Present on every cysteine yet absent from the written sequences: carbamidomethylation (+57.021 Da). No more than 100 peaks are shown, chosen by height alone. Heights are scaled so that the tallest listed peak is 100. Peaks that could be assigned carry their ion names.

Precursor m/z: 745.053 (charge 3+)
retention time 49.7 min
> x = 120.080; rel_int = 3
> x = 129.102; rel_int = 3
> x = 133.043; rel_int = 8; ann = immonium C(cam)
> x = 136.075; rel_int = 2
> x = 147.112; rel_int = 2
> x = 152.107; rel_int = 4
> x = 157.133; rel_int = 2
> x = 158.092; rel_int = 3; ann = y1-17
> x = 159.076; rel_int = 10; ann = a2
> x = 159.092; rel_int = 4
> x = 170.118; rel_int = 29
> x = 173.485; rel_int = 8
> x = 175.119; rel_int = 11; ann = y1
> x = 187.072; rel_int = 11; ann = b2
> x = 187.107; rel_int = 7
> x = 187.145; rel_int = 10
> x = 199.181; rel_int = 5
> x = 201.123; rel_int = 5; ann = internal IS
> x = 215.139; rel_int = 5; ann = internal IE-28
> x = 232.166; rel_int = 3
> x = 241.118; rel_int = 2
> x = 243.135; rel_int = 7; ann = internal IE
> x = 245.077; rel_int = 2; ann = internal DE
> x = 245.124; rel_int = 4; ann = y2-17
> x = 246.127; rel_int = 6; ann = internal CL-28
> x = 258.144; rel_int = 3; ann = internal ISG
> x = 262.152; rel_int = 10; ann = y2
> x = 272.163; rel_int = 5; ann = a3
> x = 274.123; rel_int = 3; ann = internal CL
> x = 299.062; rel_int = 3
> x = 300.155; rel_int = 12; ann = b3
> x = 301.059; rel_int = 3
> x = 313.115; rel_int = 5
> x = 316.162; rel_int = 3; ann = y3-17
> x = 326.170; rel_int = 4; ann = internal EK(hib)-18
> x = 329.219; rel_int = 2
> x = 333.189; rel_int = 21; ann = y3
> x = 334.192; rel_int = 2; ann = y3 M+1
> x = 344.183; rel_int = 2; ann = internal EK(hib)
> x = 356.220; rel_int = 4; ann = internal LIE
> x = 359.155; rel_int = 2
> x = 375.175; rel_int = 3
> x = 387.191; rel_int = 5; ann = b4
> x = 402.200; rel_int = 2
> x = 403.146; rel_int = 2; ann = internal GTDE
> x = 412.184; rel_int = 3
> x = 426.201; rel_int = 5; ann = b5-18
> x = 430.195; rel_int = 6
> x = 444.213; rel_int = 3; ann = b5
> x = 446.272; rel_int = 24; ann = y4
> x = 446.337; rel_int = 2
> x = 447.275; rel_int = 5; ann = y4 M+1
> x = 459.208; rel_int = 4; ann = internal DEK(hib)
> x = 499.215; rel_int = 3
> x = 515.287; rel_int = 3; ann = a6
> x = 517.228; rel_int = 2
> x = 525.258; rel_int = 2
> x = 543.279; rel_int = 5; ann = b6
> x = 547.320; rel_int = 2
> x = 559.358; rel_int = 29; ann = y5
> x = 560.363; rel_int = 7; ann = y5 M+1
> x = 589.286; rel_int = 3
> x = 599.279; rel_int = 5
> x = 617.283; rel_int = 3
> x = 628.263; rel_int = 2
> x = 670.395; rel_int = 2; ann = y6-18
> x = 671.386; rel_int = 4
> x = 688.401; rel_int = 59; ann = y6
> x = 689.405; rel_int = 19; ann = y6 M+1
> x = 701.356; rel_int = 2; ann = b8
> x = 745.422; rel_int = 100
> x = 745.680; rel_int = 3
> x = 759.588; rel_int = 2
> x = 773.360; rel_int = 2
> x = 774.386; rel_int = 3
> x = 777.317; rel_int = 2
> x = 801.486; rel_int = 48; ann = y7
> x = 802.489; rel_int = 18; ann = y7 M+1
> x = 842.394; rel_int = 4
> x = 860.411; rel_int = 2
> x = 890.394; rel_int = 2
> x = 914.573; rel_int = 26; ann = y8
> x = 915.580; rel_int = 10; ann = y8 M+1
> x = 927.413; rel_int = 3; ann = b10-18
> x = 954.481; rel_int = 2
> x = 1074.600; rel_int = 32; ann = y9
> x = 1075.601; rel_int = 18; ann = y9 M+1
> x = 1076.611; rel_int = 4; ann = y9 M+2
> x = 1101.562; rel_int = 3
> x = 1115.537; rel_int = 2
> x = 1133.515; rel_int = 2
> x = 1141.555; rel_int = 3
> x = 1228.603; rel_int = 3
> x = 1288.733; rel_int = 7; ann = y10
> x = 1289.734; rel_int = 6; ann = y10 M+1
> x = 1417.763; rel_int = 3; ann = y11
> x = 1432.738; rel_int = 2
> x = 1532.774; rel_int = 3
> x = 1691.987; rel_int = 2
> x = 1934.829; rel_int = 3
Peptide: DAISGVGTDEK(hib)CLIEILASR
Confidence: 0.90
Formula: C94H161N25O35S | Measured neutral mass: 2232.137 Da | Residues the ladder does not order: D1-A2, G7-T8

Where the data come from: Sampled organism(s): Mus musculus. Proteolysis was carried out with trypsin. Instrument: Q Exactive Plus; fragmentation: HCD.